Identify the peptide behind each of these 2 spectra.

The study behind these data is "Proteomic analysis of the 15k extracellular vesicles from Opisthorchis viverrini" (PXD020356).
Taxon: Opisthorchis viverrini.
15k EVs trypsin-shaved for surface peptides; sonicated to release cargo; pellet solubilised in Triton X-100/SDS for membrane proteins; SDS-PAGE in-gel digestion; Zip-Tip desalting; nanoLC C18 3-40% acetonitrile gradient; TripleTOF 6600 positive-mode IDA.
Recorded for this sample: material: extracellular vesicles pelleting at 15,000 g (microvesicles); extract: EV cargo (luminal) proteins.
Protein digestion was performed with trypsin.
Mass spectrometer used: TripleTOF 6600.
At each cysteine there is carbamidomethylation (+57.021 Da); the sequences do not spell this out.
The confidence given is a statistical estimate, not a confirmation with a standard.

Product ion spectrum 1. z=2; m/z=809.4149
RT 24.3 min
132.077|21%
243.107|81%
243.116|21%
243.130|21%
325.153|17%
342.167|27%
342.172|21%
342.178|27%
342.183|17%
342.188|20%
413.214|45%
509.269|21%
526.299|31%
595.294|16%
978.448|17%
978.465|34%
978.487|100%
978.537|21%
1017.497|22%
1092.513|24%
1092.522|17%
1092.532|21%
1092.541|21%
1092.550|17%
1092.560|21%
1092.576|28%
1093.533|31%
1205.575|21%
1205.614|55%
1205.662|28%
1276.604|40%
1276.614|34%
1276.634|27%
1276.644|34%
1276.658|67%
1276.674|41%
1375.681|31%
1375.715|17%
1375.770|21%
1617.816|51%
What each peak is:
  978.49 y9
  1092.53 y10 +N
  1205.61 y11 +I
  1276.66 y12 +A
  1375.72 y13 +V
  243.11 b2 +NQ
  342.18 b3 +V
  413.21 b4 +A
  526.30 b5 +I
  325.15 b3-NH3
  509.27 b5-NH3
  1617.82 prec
Sequence: NQVAINPSNTVFDAK
Posterior probability: 90%
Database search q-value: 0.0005; Organism: Opisthorchis viverrini; Order not shown by the fragments: N1-Q2, P7-K15

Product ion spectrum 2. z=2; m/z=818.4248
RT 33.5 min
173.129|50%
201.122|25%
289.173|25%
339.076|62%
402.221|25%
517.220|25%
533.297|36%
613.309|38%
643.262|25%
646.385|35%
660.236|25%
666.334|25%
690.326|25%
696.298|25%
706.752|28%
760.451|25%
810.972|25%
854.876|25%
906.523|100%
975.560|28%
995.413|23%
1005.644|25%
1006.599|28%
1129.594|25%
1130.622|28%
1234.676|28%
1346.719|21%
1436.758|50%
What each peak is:
  533.30 y5
  646.39 y6 +L
  906.52 y8 +FI
  1234.68 y11 +NDV
  201.12 b2 +SL
  173.13 a2
Sequence: SLNSNDVFILDLGTK
Posterior probability: 90%
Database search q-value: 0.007; Order not shown by the fragments: S1-L2, N3-S4, N5-V7, F8-I9, D11-K15